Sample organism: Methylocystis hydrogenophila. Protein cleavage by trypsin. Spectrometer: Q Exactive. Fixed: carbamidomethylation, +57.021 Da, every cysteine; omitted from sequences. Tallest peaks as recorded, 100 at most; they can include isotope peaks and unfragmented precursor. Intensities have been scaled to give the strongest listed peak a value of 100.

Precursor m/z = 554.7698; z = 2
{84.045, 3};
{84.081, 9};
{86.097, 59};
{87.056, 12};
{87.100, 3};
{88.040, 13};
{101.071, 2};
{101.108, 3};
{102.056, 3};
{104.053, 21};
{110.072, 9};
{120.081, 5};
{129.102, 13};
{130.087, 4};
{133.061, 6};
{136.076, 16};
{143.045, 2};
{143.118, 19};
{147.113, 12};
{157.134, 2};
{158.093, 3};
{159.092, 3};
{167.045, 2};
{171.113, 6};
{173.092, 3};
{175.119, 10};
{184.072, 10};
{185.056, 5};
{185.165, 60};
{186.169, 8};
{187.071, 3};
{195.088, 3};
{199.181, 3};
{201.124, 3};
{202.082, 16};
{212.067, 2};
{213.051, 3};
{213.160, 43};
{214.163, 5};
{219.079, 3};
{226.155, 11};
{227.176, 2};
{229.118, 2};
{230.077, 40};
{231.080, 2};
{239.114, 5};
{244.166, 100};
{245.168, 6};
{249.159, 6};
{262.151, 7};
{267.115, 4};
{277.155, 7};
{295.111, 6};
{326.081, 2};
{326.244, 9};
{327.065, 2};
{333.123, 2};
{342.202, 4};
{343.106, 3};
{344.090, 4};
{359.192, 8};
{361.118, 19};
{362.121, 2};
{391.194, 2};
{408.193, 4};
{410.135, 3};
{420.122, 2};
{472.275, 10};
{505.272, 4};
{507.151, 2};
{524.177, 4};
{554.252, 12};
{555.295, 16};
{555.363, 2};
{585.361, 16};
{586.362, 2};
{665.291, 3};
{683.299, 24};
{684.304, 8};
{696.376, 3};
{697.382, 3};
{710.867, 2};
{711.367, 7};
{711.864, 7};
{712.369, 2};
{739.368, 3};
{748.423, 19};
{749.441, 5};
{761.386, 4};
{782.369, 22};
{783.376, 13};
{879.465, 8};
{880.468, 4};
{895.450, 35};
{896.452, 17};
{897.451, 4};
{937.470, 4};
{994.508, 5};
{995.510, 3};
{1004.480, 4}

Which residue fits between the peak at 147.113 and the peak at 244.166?
Observed difference: 97.053. Matching residue: proline (P). Residue mass: 97.053.

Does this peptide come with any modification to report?
Negative.

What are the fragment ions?
| m/z | ion |
|---|---|
| 84.081 | K-NH3 immonium |
| 86.097 | L/I immonium |
| 87.056 | a1 |
| 87.100 | L/I immonium 13C |
| 88.040 | D immonium |
| 101.108 | K immonium |
| 104.053 | M immonium |
| 129.102 | y1-H2O |
| 130.087 | y1-NH3 |
| 136.076 | Y immonium |
| 147.113 | y1 |
| 199.181 | int(II-CO) |
| 201.124 | int(ID-CO) |
| 202.082 | a2 |
| 212.067 | b2-H2O |
| 213.051 | b2-NH3 |
| 226.155 | y2-H2O |
| 227.176 | int(II) |
| 229.118 | int(ID) |
| 230.077 | b2 |
| 231.080 | b2 13C |
| 244.166 | y2 |
| 245.168 | y2 13C |
| 249.159 | int(YI-CO) |
| 267.115 | int(MY-CO) |
| 277.155 | int(YI) |
| 295.111 | int(MY) |
| 333.123 | a3 |
| 342.202 | int(IID) |
| 343.106 | b3-H2O |
| 344.090 | b3-NH3 |
| 359.192 | y3 |
| 361.118 | b3 |
| 362.121 | b3 13C |
| 408.193 | int(MYI) |
| 410.135 | int(DMY) |
| 472.275 | y4 |
| 507.151 | b4-NH3 |
| 524.177 | b4 |
| 585.361 | y5 |
| 586.362 | y5 13C |
| 748.423 | y6 |
| 879.465 | y7 |
| 880.468 | y7 13C |

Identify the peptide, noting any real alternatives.
NDMYIIDPK (secure)
Probable co-eluting peptide: LVLVEYESR, charge 2, m/z 554.31; its peaks: y1 175.119, b2 213.160, y2 262.151, b3 326.244, y3 391.194, y5 683.299, y6 782.369, y7 895.450